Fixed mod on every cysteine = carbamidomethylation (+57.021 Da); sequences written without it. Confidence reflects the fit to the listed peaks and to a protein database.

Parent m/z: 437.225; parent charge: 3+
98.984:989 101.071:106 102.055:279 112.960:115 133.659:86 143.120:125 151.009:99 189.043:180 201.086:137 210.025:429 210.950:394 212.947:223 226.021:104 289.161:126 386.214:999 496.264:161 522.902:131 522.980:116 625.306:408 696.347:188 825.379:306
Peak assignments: [(102.055, "imm(E)"), (289.161, "y3"), (386.214, "y4"), (496.264, "b6"), (625.306, "b7"), (696.347, "b8"), (825.379, "b9")]
Peptide call: RGAPGGEAEVPGGR
Posterior probability: 0.90
PTMs: none; Matched intensity: 43%; Bond coverage: 6 of 13; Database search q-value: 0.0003; Observed mass: 1308.653 Da

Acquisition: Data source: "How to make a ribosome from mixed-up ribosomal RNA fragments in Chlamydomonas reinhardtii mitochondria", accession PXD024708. The material is from Chlamydomonas reinhardtii. Proteins were digested with trypsin. Measurements were performed with Q Exactive as the instrument.